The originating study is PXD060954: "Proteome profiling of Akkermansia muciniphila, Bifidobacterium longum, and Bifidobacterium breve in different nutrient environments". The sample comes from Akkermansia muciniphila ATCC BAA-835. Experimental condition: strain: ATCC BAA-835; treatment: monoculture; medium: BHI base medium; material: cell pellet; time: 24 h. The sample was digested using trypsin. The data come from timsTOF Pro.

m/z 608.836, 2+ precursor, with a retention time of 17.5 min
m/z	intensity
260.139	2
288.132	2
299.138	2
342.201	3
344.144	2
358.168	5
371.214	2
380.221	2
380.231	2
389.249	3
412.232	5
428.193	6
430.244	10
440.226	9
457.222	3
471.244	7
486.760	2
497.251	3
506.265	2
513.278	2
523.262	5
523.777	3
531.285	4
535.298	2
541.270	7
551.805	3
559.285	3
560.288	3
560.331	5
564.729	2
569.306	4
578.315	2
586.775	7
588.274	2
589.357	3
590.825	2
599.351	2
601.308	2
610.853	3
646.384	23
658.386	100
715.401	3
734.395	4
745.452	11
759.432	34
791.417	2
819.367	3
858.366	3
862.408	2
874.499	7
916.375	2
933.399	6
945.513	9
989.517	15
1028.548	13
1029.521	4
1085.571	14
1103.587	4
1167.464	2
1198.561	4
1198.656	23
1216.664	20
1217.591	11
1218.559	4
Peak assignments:
y3 +LTR	389.25
y6 +PAT	658.39
y7 +T	759.43
y7++	380.22
y8 +W	945.51
y9++ +T	523.78
y10 +G	1103.59
b5	559.29
y7-H2O++	371.21
y9-H2O	1028.55
y10-H2O	1085.57
b4-H2O	440.23
b5-H2O	541.27
parent	1216.66
int(TW-CO)	260.14
int(TW)	288.13
Shortlist:
* IGTWTPATLTR (confident)
PTMs: none; Bond coverage: 6 of 10; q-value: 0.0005; From protein: beta-N-acetylhexosaminidase (Amuc_0369, B2UN02); Protein positions: 557-567; Species: Akkermansia muciniphila; Observed mass: 1215.657 Da
Likely also present: LLDEVGTVTIR (2+), giving b3 342.20, b4 471.24, y6 646.38, y7 745.45, y8 874.50, y9 989.52